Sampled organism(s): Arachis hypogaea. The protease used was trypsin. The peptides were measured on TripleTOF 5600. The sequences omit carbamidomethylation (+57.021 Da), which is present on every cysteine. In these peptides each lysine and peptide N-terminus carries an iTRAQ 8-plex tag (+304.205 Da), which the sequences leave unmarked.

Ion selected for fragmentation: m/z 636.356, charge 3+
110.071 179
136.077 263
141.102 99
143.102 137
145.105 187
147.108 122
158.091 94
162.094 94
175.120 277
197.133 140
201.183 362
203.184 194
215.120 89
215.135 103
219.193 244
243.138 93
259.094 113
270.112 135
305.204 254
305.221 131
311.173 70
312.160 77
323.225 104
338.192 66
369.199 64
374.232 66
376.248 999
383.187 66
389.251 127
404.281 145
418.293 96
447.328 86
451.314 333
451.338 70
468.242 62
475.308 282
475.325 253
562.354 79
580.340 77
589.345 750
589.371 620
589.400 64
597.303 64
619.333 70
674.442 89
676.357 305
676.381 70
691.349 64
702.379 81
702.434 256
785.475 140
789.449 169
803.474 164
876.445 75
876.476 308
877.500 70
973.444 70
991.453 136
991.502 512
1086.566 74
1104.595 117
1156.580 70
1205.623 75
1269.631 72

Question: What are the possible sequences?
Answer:
#1 AVNITIN[+0.9840]SIGTELTR (very high)

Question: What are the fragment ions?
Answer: 158.09 is y1-NH3, 175.12 is y1, 376.25 is b1, 389.25 is y3, 447.33 is a2, 475.33 is b2, 589.37 is b3, 619.33 is y5, 676.36 is y6, 702.43 is b4, 785.48 is b5-H2O, 789.45 is y7, 876.48 is y8, 991.50 is y9, 1086.57 is y10-H2O, 1104.60 is y10, 1205.62 is y11